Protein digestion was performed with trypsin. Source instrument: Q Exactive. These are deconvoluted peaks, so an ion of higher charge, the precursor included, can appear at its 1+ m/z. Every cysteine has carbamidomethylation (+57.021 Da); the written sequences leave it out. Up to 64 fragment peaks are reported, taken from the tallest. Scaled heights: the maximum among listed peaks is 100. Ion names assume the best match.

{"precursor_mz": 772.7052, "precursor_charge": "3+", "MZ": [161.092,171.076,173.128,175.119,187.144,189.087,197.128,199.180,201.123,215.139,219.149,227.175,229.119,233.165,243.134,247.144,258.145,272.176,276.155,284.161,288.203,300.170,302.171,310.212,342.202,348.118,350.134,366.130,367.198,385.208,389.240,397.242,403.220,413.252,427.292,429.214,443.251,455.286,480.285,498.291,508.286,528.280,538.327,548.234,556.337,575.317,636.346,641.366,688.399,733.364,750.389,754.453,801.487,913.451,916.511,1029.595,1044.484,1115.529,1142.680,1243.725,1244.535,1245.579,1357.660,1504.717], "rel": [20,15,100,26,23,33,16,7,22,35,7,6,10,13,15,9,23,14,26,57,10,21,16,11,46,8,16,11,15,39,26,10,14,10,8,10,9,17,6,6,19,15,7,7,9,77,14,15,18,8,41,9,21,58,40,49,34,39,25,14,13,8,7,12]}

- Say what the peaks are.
  175.12 [y1], 288.20 [y2], 508.29 [y4], 636.35 [y5], 750.39 [y6], 913.45 [y7], 1044.48 [y8], 1115.53 [y9], 1357.66 [y11], 1504.72 [y12], 201.12 [b2], 733.36 [y6-NH3], 548.23 [b5-H2O], 173.13 [a2], 348.12 [int(YSD-H2O)], 350.13 [int(SDF)], 366.13 [int(YSD)]

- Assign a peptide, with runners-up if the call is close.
  - SIYSDFVFLEAMYNQGYIR (99%)

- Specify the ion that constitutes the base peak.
  m/z 173.128 is labelled a2, which refers to the first 2 residues (SI), charge 1+, minus CO.

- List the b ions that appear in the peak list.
  b2.